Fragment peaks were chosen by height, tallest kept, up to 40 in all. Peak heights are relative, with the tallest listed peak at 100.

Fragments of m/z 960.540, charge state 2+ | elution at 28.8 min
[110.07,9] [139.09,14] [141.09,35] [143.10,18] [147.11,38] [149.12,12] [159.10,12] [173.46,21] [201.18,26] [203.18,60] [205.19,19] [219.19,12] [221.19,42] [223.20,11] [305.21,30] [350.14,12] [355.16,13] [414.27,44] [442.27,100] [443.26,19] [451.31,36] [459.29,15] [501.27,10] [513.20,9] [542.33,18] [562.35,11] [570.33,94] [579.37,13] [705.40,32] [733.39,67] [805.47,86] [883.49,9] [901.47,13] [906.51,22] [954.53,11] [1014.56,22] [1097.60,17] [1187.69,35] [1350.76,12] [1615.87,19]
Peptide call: (itraq8)-HQYPALTPEQK(itraq8) 99%
Mods: an iTRAQ 8-plex tag on the N-terminus and an iTRAQ 8-plex tag on K11
Elemental formula: C73[13C]14H138N22[15N]2O24
Monoisotopic mass: 1919.0726 Da
Explained intensity: 59%
Bonds covered: 8 of 10
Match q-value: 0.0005
Specificity: one end was not made by the enzyme
Peak labels: y1+ +K(itraq8) = 451.31; y2+ +Q = 579.37; y4+ +PE = 805.47; y5+ +T = 906.51; y8+ +PAL = 1187.69; y9+ +Y = 1350.76; b1+ +(itraq8)-H = 442.27; b2+ +Q = 570.33; b3+ +Y = 733.39; b5+ +PA = 901.47; b6+ +L = 1014.56; y2-NH3+ = 562.35; b7-H2O+ = 1097.60; a1+ = 414.27; a2+ = 542.33; a3+ = 705.40; int(PEQ) = 355.16; immonium H = 110.07

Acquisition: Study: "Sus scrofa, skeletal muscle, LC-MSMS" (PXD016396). This one is from Sus scrofa domesticus. Conditions of this sample: run type: fraction series; strain: Duroc x Landrace x Large White crossbred; material: longissimus dorsi skeletal muscle; multiplexed diets: control (1.31% lysine), lysine deficiency (0.83% lysine), lysine rescue, pooled reference; fraction: 12. Digestion protease: trypsin. Precursors were fragmented using HCD; instrument: Orbitrap Fusion.